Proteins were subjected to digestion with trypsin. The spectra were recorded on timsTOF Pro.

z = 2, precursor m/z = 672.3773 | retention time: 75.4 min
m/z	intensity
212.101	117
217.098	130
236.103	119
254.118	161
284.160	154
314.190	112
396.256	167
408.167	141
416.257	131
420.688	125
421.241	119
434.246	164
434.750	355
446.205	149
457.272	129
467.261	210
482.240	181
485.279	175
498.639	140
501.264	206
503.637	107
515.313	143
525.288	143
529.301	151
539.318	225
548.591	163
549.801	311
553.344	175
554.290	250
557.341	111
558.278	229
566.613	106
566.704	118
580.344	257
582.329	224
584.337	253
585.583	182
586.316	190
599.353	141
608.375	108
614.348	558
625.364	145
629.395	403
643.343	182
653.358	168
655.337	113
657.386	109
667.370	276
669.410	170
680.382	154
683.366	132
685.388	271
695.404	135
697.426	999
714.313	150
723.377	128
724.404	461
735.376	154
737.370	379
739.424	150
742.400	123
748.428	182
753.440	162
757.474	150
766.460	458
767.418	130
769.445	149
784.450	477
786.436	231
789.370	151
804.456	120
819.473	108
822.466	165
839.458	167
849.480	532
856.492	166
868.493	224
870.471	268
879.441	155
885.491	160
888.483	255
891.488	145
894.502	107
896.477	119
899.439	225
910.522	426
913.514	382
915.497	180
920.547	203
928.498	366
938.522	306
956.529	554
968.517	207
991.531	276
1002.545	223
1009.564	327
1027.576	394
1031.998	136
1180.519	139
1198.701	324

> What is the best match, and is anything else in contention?
VSGVLGALSTAAVAQ (prob. 0.99)

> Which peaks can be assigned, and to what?
b7 = 584.337; b8 = 697.426; y8-H2O = 742.400; b9-H2O = 766.460; b9 = 784.450; y10-H2O = 870.471; b10 = 885.491; y10 = 888.483; b11-H2O = 938.522; b11 = 956.529; b12-H2O = 1009.564; b12 = 1027.576